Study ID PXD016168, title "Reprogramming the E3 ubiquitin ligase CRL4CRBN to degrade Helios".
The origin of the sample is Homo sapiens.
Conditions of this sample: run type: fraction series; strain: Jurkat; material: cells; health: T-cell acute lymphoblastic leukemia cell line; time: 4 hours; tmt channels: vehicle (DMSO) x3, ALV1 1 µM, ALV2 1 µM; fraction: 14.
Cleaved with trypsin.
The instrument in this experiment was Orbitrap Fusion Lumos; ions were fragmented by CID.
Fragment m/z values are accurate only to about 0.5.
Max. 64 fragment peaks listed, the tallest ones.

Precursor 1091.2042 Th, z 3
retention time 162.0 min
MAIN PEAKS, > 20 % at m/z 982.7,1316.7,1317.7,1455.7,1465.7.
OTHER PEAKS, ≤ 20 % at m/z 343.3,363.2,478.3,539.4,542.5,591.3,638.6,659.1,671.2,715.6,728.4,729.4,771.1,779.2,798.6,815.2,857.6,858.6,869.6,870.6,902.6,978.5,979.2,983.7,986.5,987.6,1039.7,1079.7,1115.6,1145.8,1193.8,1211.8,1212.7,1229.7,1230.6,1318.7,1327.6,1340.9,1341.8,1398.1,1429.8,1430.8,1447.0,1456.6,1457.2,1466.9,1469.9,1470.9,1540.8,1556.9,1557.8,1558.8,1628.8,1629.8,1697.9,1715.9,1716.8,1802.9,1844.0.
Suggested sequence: (tmt)-IPVVC(cam)ALTQEESSAQLSNEEEHLDSTR
Chance of being right: 0.99
Lower-ranked matches: none close
Modifications: a TMT 6/10/11-plex tag on the N-terminus and carbamidomethylation on C5 | Molecular formula: C133[13C]4H224N37[15N]O52S | Error: +0.9 ppm | Explained intensity: 57% | Bond coverage: 22 of 26 | Order not fixed by the main ion series: P2-V3, T8-Q9, S25-R27
Fragment annotation:
- y11, 1316.7
- b7, 982.7
- y12, 1429.8
- y6, 728.4
- b6, 869.6
- y13, 1557.8
- b23²⁺, 1398.1
- b7 iso1, 983.7
- y12 iso1, 1430.8
- y13 iso1, 1558.8
- b10, 1340.9
- y10, 1229.7
- y7, 857.6
- b10²⁺, 671.2
- b4, 638.6
- b11, 1469.9
- y8, 986.5
- b1, 343.3
- b11 iso1, 1470.9
- y4, 478.3
- b3, 539.4
- b9, 1211.8
- y3, 363.2
- b5, 798.6
- y5, 591.3
- y15, 1715.9
- y10 iso1, 1230.6
- y9, 1115.6
- y8 iso1, 987.6
- y6 iso1, 729.4
- y14, 1628.8
- y16, 1802.9
- y20²⁺, 1145.8
- b12, 1556.9
- b6 iso1, 870.6
- y14 iso1, 1629.8
- y15 iso1, 1716.8
- y14²⁺, 815.2
- y12²⁺, 715.6
- y11²⁺, 659.1